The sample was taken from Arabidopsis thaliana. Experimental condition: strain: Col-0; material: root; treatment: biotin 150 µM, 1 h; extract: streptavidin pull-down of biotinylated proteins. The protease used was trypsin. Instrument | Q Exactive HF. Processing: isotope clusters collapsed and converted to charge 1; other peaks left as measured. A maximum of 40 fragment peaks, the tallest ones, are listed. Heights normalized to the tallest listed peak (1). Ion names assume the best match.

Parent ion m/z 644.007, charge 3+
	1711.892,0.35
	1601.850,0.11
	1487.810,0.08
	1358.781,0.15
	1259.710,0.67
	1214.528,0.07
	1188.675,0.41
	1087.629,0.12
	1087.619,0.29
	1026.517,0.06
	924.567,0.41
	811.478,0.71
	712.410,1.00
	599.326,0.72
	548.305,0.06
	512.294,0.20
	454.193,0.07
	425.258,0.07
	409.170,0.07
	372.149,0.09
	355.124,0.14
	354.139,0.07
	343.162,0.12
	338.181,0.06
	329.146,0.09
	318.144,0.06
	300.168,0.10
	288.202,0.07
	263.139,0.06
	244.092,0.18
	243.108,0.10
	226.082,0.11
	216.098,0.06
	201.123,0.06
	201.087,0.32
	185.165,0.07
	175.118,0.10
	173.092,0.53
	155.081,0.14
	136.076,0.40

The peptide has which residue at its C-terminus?
That is arginine (R).

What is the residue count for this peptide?
17 residues.

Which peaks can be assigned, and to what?
136.076: immonium Y, 173.092: a2, 175.118: y1, 201.087: b2, 201.123: int(LS), 216.098: int(NE-CO), 226.082: int(NE-H2O), 243.108: int(QN), 244.092: int(NE), 288.202: y2, 300.168: y5 2+, 329.146: b3, 338.181: int(SHL), 343.162: int(NEV), 354.139: int(EQN-H2O), 372.149: int(EQN), 425.258: y3, 512.294: y4, 599.326: y5, 712.410: y6, 811.478: y7, 924.567: y8, 1087.629: y9, 1188.675: y10, 1259.710: y11, 1358.781: y12, 1487.810: y13, 1601.850: y14, 1711.892: y15-H2O

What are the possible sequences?
AEQNEVATYLVLSSHLR
Certainty: 0.99

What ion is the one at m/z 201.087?
m/z 201.087 is labelled b2, which refers to the first 2 residues (AE), charge 1+.

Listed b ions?
b2 and b3.

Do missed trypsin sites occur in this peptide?
Zero.